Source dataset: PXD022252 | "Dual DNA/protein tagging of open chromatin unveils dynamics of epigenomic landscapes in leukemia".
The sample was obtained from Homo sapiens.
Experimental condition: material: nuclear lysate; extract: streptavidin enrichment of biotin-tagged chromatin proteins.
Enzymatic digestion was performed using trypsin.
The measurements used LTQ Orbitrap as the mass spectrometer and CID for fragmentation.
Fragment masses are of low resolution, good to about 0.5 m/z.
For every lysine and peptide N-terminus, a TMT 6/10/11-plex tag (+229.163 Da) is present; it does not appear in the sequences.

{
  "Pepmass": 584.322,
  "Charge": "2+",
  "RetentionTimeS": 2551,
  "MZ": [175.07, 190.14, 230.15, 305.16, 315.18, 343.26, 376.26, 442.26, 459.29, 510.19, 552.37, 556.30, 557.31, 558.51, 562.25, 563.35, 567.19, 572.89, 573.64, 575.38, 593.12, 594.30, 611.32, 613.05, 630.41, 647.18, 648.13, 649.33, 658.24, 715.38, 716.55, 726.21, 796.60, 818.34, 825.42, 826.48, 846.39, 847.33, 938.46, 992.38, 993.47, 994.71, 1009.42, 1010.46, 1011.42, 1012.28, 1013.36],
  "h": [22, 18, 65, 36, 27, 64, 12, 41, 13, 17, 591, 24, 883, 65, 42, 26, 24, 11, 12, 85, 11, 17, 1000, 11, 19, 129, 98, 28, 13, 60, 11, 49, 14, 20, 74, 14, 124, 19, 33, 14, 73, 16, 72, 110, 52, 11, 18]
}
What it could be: {"LVDTGMFR": "99%"}
PTMs: only the fixed ones
Molecular formula: C49[13C]4H87N12[15N]O14S
Bond coverage: 6 of 7
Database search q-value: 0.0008
Source protein: Retinol dehydrogenase 10 (RDH10, Q8IZV5)
Residues: 245-252
Organism: Homo sapiens
Measured neutral mass: 1166.629 Da
Specificity: one end was not made by the enzyme
Fragment ions:
175.07,y1
611.32,y5
726.21,y6
825.42,y7
343.26,b1
442.26,b2
557.31,b3
715.38,b5
846.39,b6
993.47,b7
305.16,y2-NH3
315.18,a1
818.34,a6
575.38,p-H2O++
716.55,b5 isotope
826.48,y7 isotope
847.33,b6 isotope